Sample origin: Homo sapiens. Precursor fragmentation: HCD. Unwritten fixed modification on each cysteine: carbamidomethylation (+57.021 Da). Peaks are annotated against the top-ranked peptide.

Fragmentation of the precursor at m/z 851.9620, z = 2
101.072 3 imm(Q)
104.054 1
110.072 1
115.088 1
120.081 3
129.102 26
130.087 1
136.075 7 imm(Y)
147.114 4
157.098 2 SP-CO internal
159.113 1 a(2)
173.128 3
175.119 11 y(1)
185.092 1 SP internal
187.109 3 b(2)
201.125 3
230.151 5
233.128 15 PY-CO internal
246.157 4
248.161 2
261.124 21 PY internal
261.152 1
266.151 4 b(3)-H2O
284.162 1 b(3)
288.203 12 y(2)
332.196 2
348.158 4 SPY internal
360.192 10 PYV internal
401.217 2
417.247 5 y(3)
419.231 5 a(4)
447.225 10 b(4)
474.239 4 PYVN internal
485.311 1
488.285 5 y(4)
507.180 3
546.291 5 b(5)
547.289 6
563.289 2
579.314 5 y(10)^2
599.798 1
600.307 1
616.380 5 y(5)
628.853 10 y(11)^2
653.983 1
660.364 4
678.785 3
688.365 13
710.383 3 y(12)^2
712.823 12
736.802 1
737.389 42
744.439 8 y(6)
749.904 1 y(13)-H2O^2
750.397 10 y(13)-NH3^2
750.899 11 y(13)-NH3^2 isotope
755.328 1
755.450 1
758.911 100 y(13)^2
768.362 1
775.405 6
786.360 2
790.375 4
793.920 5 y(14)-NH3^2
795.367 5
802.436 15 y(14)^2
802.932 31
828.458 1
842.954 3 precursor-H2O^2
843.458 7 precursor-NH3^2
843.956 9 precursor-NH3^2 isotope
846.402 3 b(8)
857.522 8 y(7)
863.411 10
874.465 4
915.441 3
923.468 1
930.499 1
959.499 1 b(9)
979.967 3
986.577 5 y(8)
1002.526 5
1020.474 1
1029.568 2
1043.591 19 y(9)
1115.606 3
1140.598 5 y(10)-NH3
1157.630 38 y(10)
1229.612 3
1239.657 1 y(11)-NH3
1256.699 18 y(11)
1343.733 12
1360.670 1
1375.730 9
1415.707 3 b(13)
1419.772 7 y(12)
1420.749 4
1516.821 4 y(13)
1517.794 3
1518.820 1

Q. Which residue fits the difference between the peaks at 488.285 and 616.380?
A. Gap of 128.095 observed, consistent with residue mass 128.095 for lysine (K).

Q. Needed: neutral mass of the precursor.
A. A neutral mass of 1701.909 Da follows from (m/z − 1.00728) × 2.

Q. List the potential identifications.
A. VSPYVNGEIQKAEIR, 99%